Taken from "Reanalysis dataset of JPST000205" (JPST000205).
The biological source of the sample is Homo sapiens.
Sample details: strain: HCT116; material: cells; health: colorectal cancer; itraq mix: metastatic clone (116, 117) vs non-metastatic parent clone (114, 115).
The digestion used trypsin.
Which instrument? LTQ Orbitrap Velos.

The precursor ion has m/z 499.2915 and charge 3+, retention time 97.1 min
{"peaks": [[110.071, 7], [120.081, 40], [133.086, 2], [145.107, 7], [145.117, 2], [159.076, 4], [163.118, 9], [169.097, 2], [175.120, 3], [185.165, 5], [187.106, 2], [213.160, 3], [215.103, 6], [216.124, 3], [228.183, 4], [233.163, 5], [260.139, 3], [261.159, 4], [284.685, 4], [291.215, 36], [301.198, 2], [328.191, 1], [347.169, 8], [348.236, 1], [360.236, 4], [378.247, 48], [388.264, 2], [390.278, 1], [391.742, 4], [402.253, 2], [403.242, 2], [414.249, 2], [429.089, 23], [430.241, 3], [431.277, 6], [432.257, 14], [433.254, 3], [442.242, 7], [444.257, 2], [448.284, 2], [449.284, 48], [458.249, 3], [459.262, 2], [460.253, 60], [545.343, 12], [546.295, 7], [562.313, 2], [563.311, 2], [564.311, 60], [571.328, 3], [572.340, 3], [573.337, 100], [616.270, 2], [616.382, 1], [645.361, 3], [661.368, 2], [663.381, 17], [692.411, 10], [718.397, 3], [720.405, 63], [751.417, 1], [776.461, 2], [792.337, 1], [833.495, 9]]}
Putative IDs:
1. (+144.10)-DSLIFLVDASK(+144.10) (very strong, 99%)
Modified residues: an iTRAQ 4-plex tag on the N-terminus and an iTRAQ 4-plex tag on K11 | Formula: C63[13C]6H114N14[15N]2O20 | Calculated mass: 1494.8537 Da | Intensity explained: 82% | Protein: X-ray repair cross-complementing protein 6 (XRCC6, P12956) | Organism: Homo sapiens | Observed mass: 1494.853 Da | Order taken from the database: none
Peaks accounted for:
F immonium: 120.081
internal AS: 159.076
internal LV-28: 185.165
internal LV: 213.160
internal VD: 215.103
internal IF-28: 233.163
b1: 260.139
internal IF: 261.159
y1: 291.215
b2: 347.169
y2-18: 360.236
y2: 378.247
y3-18: 431.277
a3: 432.257
b3-18: 442.242
y3: 449.284
b3: 460.253
a4: 545.343
y4: 564.311
b4: 573.337
y5: 663.381
a5: 692.411
b5: 720.405
y6: 776.461
b6: 833.495